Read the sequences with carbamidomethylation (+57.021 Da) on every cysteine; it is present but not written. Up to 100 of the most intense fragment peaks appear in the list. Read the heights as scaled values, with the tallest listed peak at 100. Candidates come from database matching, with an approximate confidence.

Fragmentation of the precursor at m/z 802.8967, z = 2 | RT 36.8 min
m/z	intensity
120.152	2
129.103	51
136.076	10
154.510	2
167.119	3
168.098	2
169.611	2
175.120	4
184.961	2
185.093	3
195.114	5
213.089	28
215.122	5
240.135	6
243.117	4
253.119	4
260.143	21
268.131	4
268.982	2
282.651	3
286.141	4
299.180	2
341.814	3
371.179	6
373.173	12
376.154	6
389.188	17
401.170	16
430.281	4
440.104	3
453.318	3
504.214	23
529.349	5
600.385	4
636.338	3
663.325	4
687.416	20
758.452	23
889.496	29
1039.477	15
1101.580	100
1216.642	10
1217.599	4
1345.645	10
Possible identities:
  MKEDPDMASAVAAIR	99%
Modified residues: none
Molecular formula: C66H113N19O23S2
Calculated monoisotopic mass: 1603.7698 Da
Bonds covered: 10 of 14
Organism: Homo sapiens
Precursor neutral mass: 1603.779 Da
Ions assigned: y11 = 1101.580; y9 = 889.496; int. DP = 213.089; y8 = 758.452; b4 = 504.214; b2 = 260.143; y7 = 687.416; b3 = 389.188; int. KED = 373.173; y13 = 1345.645; b3-H2O = 371.179; y5 = 529.349; b2-NH3 = 243.117; y6 = 600.385; y4 = 430.281; y1 = 175.120; int. DP-CO = 185.093

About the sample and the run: Organism(s): Homo sapiens. Fragmentation was done with HCD.